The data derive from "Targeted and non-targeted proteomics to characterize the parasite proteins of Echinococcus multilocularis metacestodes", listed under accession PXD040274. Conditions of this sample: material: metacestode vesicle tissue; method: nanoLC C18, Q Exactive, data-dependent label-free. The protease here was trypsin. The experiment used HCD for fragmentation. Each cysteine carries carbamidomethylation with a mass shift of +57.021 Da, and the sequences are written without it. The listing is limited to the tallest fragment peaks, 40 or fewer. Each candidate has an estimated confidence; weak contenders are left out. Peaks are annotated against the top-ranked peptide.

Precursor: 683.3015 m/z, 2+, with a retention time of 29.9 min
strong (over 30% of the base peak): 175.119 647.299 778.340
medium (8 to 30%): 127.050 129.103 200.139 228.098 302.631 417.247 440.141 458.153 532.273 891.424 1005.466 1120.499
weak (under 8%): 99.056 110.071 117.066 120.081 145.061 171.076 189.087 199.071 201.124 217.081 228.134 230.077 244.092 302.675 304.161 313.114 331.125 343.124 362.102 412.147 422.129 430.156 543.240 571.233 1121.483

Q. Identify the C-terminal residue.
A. The residue is arginine (R).

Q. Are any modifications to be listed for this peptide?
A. Modifications to report: none.

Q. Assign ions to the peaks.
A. 175.12 [y1 +R] | 304.16 [y2 +E] | 417.25 [y3 +I] | 532.27 [y4 +D] | 647.30 [y5 +D] | 778.34 [y6 +M] | 891.42 [y7 +I] | 1005.47 [y8 +N] | 1120.50 [y9 +D] | 145.06 [b2 +GS] | 127.05 [b2-H2O] | 228.10 [b3-H2O] | 343.12 [b4-H2O] | 458.15 [b5-NH3] | 571.23 [b6-NH3] | 117.07 [a2] | 171.08 [int ST-H2O] | 189.09 [int ST] | 199.07 [int TD-H2O] | 200.14 [int NI-CO] | 217.08 [int TD] | 228.13 [int NI] | 230.08 [int DN] | 313.11 [int TDN-H2O] | 331.13 [int TDN] | 362.10 [int MDD]

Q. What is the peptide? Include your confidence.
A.
1. GSTDNIMDDIER, probability 0.99

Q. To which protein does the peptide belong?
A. T-complex protein 1 subunit theta (EmuJ_000683800, A0A068YAT9), residues 379 to 390.

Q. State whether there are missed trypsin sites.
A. Zero.